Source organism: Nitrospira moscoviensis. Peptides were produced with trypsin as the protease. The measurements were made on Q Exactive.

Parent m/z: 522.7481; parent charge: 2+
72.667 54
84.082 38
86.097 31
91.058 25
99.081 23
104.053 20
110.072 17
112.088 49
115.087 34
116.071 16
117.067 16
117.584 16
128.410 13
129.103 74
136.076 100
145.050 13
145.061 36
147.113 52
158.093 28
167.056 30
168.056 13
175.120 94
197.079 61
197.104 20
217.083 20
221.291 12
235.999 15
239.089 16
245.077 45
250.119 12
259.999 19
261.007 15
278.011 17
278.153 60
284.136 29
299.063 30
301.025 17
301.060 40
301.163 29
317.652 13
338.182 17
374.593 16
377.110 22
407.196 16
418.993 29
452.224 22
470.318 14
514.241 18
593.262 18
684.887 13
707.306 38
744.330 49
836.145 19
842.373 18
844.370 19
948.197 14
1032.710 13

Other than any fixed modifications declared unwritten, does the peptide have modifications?
None to report.

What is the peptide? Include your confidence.
SGRYENYR
Match probability: 99%

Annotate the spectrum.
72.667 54 unknown
84.082 38 unknown
86.097 31 unknown
91.058 25 unknown
99.081 23 unknown
104.053 20 unknown
110.072 17 unknown
112.088 49 R-NH3 immonium
115.087 34 unknown
116.071 16 unknown
117.067 16 a2
117.584 16 unknown
128.410 13 unknown
129.103 74 unknown
136.076 100 Y immonium
145.050 13 unknown
145.061 36 b2
147.113 52 unknown
158.093 28 y1-NH3
167.056 30 unknown
168.056 13 unknown
175.120 94 y1
197.079 61 unknown
197.104 20 unknown
217.083 20 unknown
221.291 12 unknown
235.999 15 unknown
239.089 16 unknown
245.077 45 unknown
250.119 12 unknown
259.999 19 unknown
261.007 15 unknown
278.011 17 unknown
278.153 60 unknown
284.136 29 b3-NH3
299.063 30 unknown
301.025 17 unknown
301.060 40 unknown
301.163 29 b3
317.652 13 unknown
338.182 17 y2
374.593 16 unknown
377.110 22 unknown
407.196 16 unknown
418.993 29 unknown
452.224 22 y3
470.318 14 unknown
514.241 18 prec-NH3^2+
593.262 18 b5
684.887 13 unknown
707.306 38 b6
744.330 49 y5
836.145 19 unknown
842.373 18 unknown
844.370 19 unknown
948.197 14 unknown
1032.710 13 unknown

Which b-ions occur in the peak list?
b2, b3, b5 and b6.

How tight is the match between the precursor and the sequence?
Expected m/z 522.7465; deviation +3.1 ppm.

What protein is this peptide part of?
Putative Nitrite oxidoreductase, alpha subunit (NITMOv2_4033, A0A0K2GIJ5), residues 821 to 828; it is shared, with other genes numbering 3.

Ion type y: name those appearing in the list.
y1, y2, y3 and y5.